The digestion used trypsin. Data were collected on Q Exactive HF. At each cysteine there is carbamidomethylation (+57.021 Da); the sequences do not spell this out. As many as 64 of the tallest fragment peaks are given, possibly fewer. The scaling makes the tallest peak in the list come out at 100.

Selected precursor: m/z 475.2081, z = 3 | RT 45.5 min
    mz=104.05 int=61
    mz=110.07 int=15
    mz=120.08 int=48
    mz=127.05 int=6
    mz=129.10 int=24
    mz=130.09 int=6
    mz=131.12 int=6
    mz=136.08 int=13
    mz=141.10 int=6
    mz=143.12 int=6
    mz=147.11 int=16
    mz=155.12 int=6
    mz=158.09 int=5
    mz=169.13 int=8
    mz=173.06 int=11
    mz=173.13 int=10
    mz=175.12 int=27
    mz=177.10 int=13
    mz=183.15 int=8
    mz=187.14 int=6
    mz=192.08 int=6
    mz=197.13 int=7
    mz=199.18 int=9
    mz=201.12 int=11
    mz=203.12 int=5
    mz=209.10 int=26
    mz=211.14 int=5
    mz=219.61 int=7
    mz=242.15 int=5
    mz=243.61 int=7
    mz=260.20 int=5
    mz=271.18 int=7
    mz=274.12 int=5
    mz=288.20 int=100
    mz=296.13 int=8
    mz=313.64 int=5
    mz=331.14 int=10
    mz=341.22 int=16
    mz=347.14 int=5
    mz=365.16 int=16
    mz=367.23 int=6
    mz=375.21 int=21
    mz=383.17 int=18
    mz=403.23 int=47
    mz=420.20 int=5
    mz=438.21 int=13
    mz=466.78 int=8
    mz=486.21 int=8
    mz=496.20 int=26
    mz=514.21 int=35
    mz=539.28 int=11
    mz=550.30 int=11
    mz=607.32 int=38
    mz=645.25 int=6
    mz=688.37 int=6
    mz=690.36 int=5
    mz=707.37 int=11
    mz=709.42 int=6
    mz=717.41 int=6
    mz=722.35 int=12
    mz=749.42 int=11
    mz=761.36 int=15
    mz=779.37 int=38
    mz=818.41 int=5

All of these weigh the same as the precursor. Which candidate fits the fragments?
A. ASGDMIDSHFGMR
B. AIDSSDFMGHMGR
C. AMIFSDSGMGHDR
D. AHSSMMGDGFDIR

Option: D; peptide: AHSSMMGDGFDIR. b and y ion matches: 1 for A, 1 for B, 1 for C and 12 for D.

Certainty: 0.99
Peak annotations: y2+ = 288.20, immonium M = 104.05, immonium F = 120.08, y3+ = 403.23, y7+ = 779.37, y5+ = 607.32, b5+ = 514.21, y1+ = 175.12, b2+ = 209.10, b5-H2O+ = 496.20, b4+ = 383.17, b4-H2O+ = 365.16, y7-H2O+ = 761.36, immonium H = 110.07, y6+ = 722.35, y4+ = 550.30, int. GD = 173.06, a5+ = 486.21, b3+ = 296.13, y2-NH3+ = 271.18, b6+ = 645.25, y1-NH3+ = 158.09